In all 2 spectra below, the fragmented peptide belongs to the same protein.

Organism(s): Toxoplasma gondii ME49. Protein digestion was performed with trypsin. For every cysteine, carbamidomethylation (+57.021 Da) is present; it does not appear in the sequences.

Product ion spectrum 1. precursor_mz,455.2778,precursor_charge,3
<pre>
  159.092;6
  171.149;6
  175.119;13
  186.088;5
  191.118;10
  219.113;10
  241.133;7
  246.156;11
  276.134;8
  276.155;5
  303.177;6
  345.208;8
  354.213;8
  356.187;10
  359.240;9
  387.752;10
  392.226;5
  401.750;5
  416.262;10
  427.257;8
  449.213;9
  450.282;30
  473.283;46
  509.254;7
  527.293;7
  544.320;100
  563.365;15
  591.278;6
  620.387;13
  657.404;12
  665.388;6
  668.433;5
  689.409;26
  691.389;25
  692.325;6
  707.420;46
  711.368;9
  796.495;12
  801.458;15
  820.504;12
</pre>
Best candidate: RPPVLGSIANLAR, 99%
Fragment matches: 175.119 (y(1)), 186.088 (int. AN), 246.156 (y(2)), 345.208 (b(7)-H2O^2), 354.213 (b(7)^2), 359.240 (y(3)), 392.226 (y(8)-H2O^2), 401.750 (b(8)-H2O^2), 450.282 (b(4)), 473.283 (y(4)), 527.293 (y(5)-NH3), 544.320 (y(5)), 563.365 (b(5)), 620.387 (b(6)), 657.404 (y(6)), 689.409 (b(7)-H2O), 707.420 (b(7)), 801.458 (y(8)), 820.504 (b(8))

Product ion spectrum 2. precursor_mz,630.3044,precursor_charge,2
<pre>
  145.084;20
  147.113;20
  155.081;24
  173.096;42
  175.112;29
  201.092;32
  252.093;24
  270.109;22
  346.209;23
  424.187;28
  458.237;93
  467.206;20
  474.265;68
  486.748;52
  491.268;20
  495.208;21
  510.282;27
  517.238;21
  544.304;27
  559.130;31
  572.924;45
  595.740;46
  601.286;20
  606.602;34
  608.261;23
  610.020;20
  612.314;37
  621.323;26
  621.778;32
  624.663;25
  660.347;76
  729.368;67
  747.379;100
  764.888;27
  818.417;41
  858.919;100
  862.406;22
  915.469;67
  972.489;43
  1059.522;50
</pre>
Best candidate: EASGPASWGAAQK, 99%
Fragment matches: 147.113 (y(1)), 155.081 (int. GP), 270.109 (b(3)-H2O), 346.209 (y(3)), 424.187 (b(5)-H2O), 458.237 (y(9)^2), 474.265 (y(5)), 486.748 (y(10)^2), 660.347 (y(6)), 729.368 (y(7)-H2O), 747.379 (y(7)), 818.417 (y(8)), 915.469 (y(9)), 972.489 (y(10)), 1059.522 (y(11))

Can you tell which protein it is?
Uncharacterized protein (TGME49_299250, A0A125YUL4).

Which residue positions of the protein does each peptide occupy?
EASGPASWGAAQK (470-482), RPPVLGSIANLAR (1157-1169).

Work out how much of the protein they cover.
Coverage = 26/1208 residues = 2%.